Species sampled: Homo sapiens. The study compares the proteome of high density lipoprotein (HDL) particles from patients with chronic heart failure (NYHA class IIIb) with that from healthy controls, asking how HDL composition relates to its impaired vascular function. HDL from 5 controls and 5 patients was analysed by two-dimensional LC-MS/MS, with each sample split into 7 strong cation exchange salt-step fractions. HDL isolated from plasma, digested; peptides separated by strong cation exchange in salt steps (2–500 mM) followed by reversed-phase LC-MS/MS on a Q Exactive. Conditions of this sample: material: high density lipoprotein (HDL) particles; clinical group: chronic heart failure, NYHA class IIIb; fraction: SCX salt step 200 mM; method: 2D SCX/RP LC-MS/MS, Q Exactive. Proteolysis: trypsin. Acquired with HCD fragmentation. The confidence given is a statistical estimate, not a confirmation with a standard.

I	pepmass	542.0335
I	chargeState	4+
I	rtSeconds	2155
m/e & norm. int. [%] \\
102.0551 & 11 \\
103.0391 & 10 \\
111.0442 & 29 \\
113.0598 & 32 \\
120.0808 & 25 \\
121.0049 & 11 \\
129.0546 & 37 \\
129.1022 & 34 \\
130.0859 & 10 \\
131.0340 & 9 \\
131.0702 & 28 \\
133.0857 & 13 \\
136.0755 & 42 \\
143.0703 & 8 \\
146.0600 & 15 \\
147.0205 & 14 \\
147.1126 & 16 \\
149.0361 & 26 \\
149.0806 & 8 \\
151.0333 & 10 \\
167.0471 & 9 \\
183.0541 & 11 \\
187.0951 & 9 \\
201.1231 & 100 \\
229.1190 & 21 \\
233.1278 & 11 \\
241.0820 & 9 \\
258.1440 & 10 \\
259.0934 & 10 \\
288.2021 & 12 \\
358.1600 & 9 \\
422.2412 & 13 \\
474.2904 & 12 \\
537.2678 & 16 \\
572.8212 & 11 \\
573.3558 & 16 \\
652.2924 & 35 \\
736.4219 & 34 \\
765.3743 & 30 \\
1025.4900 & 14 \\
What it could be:
1. DLEEVKAKVQPYLDDFQK, probability 90%
Formula: C98H153N23O32
Theoretical neutral mass: 2164.1052 Da
Precursor error: -0.1 ppm
Matched intensity: 52%
Cleavages seen: 8 of 17
Source protein: Apolipoprotein A-I (APOA1, P02647)
Position in protein: 113-130
Protein's organism: Homo sapiens
Ion assignments: 201.1231 = a2, 136.0755 = Imm-Y, 652.2924 = y5, 129.1022 = y1-H2O, 765.3743 = y6, 120.0808 = Imm-F, 229.1190 = b2, 147.1126 = y1, 537.2678 = y4, 1025.4900 = y8, 422.2412 = y3, 102.0551 = Imm-E, 259.0934 = int EE, 130.0859 = y1-NH3, 258.1440 = y2-NH3, 358.1600 = b3, 241.0820 = int EE-H2O